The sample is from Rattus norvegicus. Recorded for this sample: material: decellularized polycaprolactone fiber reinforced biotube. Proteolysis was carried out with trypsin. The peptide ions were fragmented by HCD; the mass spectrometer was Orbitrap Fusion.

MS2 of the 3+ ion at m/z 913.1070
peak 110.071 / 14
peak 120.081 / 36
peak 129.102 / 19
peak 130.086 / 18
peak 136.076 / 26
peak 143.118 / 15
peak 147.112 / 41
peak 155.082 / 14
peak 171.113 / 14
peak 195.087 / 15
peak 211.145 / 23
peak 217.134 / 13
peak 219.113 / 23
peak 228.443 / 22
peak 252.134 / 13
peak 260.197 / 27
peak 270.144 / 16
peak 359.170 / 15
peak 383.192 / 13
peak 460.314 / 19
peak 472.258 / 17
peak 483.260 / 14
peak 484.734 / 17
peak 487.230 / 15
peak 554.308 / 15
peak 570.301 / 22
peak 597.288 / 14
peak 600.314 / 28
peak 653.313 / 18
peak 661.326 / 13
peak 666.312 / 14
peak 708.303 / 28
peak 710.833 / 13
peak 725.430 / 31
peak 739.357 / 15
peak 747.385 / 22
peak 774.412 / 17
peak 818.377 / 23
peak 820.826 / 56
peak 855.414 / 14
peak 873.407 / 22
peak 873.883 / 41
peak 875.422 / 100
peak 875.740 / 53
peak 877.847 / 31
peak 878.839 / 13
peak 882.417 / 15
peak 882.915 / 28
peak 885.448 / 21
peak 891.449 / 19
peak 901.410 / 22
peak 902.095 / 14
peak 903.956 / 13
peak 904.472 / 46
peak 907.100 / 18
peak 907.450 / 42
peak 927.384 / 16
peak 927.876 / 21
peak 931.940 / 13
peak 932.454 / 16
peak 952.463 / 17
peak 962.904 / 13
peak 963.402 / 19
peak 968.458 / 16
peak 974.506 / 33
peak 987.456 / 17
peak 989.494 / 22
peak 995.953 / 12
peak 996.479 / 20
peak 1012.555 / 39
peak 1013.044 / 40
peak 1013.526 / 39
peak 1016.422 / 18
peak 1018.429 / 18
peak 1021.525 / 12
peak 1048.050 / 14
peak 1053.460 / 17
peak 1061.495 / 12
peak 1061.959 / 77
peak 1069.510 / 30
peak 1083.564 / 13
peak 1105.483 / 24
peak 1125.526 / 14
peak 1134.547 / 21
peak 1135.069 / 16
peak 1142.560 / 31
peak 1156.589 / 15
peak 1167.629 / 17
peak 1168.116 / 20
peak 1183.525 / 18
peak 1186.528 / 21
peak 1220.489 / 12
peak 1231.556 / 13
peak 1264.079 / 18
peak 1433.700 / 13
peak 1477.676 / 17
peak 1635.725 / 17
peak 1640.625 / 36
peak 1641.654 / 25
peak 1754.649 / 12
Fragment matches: 147.112 [y1]; 260.197 [y2]; 460.314 [y4]; 725.430 [y6]; 885.448 [y7]; 1013.526 [y8]; 1142.560 [y9]; 653.313 [y10++]; 710.833 [y11++]; 1477.676 [y12]; 1635.725 [y14]; 818.377 [y14++]; 882.417 [y15++]; 931.940 [y16++]; 995.953 [y17++]; 1069.510 [y18++]; 1264.079 [y21++]; 211.145 [b2]; 472.258 [b4]; 600.314 [b5]; 747.385 [b6]; 974.506 [b8]; 129.102 [y1-H2O]; 130.086 [y1-NH3]; 996.479 [y8-NH3]; 1125.526 [y9-NH3]; 873.407 [y15-H2O++]; 873.883 [y15-NH3++]; 987.456 [y17-NH3++]; 907.100 [prec-H2O+++]; 359.170 [PFN internal]; 487.230 [PFNQ internal]; 110.071 [imm. H]; 120.081 [imm. F]; 136.076 [imm. Y]; 882.915 [y15++ iso1]
Ranking:
- LPFNQFQVQGTGDYEQC(cam)HQSILK [99%]
Share of listed intensity explained: 36% | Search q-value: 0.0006 | Protein match: Ectonucleoside triphosphate diphosphohydrolase 1 (Entpd1, P97687) | Location: 308-330 | Species: Rattus norvegicus | Observed mass: 2736.299 Da